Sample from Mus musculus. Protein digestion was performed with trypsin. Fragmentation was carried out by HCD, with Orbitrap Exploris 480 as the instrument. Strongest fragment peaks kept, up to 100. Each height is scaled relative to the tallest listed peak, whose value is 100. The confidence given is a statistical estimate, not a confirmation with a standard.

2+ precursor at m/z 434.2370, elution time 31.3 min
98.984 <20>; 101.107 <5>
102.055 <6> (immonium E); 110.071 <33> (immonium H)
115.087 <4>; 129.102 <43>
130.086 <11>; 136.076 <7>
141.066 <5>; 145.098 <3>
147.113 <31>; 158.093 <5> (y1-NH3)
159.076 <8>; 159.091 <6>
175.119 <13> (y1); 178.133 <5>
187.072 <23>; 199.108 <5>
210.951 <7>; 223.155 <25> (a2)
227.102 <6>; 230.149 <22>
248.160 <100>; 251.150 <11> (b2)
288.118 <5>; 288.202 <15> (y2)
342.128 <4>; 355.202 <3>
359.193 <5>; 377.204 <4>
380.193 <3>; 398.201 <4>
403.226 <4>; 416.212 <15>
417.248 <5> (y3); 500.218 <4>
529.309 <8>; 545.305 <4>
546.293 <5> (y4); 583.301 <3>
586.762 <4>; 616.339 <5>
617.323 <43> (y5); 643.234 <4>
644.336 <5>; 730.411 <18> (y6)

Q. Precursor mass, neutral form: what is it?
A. 866.459 Da, from (m/z − 1.00728) × 2.

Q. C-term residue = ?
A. Arginine, written R.

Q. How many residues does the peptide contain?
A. Length: 7 residues.

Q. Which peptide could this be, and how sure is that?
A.
1. HIAEELR (0.95)